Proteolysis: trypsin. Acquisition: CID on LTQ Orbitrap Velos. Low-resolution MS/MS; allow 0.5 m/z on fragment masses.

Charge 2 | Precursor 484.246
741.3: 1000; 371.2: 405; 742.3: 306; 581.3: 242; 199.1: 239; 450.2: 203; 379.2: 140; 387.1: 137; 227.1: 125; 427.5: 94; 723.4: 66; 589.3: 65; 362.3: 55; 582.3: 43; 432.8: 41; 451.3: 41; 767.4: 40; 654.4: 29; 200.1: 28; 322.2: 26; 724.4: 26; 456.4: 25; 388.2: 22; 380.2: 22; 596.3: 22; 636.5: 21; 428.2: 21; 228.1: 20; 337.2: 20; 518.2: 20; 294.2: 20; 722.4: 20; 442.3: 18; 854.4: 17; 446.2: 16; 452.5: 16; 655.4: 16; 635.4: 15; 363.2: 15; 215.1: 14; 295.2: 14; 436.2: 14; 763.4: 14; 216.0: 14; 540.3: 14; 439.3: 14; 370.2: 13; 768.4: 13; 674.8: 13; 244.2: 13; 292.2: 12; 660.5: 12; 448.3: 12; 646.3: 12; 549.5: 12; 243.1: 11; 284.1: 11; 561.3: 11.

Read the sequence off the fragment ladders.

Taking the precursor at m/z 484.246 with its charge of 2+, we get a neutral mass of 966.477 Da.

y series | from C-terminus | start H2O + H+ (19.018):
y2 322.2: +303.2 = a gap consistent with F + R, or M(+15.99) + R
y3 379.2: +57.0 = G
y4 450.2: +71.0 = A
y5 581.3: +131.1 = M
y6 741.3: +160.0 = C(+57.02)
Interval from the last y ion to the full peptide (MH+): 226.2 = a gap consistent with E + P, or L/I + L/I

b ions in order from the N-terminus, measured from a proton (1.007):
b2 227.1: +226.1 = a gap consistent with E + P, or L/I + L/I
b3 387.1: +160.0 = C(+57.02)
b5 589.3: +202.2 = a gap consistent with A + M, or D + S, or T + T
How far from the last b ion to MH+ minus water? 360.2 = a gap, left open

Result: (226.1 Da)C[Carbamidomethyl]MAG(303.2 Da), incomplete where a mass is shown.

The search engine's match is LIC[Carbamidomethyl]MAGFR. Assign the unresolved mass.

226.1 Da is LI, whose residues add up to 226.168.
303.2 Da is FR, whose residues add up to 303.170.
The whole peptide comes to 966.478 Da, against 966.477 measured.

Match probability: 0.99
Fragment matches:
199.1	a2
227.1	b2
322.2	y2
371.2	y6^2
379.2	y3
380.2	y3 13C
387.1	b3
388.2	b3 13C
427.5	y7^2
450.2	y4
451.3	y4 13C
581.3	y5
582.3	y5 13C
589.3	b5
741.3	y6
742.3	y6 13C